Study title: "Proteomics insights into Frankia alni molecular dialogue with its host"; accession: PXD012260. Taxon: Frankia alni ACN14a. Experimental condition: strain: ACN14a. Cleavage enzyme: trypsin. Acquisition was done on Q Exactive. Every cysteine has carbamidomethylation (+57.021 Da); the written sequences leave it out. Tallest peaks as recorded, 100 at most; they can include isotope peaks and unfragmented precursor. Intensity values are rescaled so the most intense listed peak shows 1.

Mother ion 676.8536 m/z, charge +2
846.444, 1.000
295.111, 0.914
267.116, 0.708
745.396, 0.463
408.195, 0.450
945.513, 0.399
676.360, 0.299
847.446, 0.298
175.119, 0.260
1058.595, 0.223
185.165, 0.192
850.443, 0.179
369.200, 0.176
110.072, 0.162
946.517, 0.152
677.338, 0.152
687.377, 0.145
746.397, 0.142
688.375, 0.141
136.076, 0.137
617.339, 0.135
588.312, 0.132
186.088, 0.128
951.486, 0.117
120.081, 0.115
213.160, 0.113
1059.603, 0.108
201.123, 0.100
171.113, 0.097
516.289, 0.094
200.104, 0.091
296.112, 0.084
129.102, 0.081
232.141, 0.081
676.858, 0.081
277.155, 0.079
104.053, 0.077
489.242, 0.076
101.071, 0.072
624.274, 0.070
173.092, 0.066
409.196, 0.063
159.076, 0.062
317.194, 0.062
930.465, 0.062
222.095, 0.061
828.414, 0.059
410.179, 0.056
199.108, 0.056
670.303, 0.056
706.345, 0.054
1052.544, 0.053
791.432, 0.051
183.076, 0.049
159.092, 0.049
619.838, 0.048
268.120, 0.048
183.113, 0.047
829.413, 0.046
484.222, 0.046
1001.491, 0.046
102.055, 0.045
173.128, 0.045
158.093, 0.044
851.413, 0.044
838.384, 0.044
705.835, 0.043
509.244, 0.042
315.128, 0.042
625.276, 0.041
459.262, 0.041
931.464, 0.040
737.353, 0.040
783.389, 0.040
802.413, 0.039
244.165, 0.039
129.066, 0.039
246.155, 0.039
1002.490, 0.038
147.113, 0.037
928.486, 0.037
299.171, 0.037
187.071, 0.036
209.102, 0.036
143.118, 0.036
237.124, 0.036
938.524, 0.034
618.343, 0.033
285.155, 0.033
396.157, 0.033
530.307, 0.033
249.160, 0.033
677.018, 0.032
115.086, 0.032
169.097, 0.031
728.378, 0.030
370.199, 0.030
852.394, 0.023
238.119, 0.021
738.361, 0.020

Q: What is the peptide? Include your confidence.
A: MYLVTGATGNIGR 99%

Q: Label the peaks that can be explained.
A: 101.071 [int(GA-CO)]; 104.053 [immonium M]; 129.066 [int(GA)]; 136.076 [immonium Y]; 143.118 [int(IG-CO)]; 158.093 [y1-NH3]; 159.076 [int(TG)]; 171.113 [int(IG)]; 173.092 [int(AT)]; 173.128 [int(VT-CO)]; 175.119 [y1]; 183.113 [int(VT-H2O)]; 185.165 [int(LV-CO)]; 201.123 [int(VT)]; 213.160 [int(LV)]; 232.141 [y2]; 249.160 [int(YL-CO)]; 267.116 [a2]; 268.120 [a2+i]; 277.155 [int(YL)]; 285.155 [int(GNI)]; 295.111 [b2]; 296.112 [b2+i]; 408.195 [b3]; 409.196 [b3+i]; 516.289 [y5]; 617.339 [y6]; 618.343 [y6+i]; 676.858 [precursor^2]; 745.396 [y8]; 746.397 [y8+i]; 846.444 [y9]; 847.446 [y9+i]; 928.486 [y10-NH3]; 945.513 [y10]; 946.517 [y10+i]; 1058.595 [y11]; 1059.603 [y11+i]

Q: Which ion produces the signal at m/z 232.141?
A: m/z 232.141 is identified as y2, representing the last 2 residues (GR), charge 1+.